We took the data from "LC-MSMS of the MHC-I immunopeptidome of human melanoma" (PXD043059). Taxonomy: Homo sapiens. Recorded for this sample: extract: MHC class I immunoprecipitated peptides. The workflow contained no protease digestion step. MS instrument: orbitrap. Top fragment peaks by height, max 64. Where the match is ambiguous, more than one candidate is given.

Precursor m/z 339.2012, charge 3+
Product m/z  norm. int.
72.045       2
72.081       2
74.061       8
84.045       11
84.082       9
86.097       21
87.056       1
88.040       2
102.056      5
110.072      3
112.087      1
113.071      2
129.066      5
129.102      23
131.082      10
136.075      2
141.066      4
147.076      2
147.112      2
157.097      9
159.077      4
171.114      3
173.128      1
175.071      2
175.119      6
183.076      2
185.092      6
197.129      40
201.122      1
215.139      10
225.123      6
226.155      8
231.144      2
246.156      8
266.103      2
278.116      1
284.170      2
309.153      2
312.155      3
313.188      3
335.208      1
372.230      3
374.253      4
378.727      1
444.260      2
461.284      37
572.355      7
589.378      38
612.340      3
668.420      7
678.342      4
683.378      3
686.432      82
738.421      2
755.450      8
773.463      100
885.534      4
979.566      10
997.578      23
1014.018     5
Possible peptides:
1) ELSPKSKAR (99%)
Mods: none | Formula: C43H78N14O14 | Precursor error: -0.4 ppm | Matched intensity: 69% | Cleavages seen: 7 of 8 | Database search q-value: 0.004 | From protein: MAP7 domain-containing protein 1 (MAP7D1, Q3KQU3) | Residues: 458-466 | Measured neutral mass: 1014.582 Da
Fragment ions: 773.46 (y7), 686.43 (y6), 589.38 (y5), 461.28 (y4), 86.10 (immonium L/I), 84.05 (immonium E-H2O), 215.14 (a2), 157.10 (internal SP-CO), 84.08 (immonium K-NH3), 226.16 (internal PK), 755.45 (y7-H2O), 246.16 (y2), 572.36 (y5-NH3), 668.42 (y6-H2O), 185.09 (internal SP), 175.12 (y1), 225.12 (b2-H2O), 102.06 (a1), 374.25 (y3), 312.16 (b3-H2O), 313.19 (internal SPK), 231.14 (y4 2+), 444.26 (y4-NH3), 201.12 (internal LS), 173.13 (internal LS-CO), 112.09 (immonium R-NH3), 378.73 (y7-NH3 2+), 335.21 (y6-NH3 2+)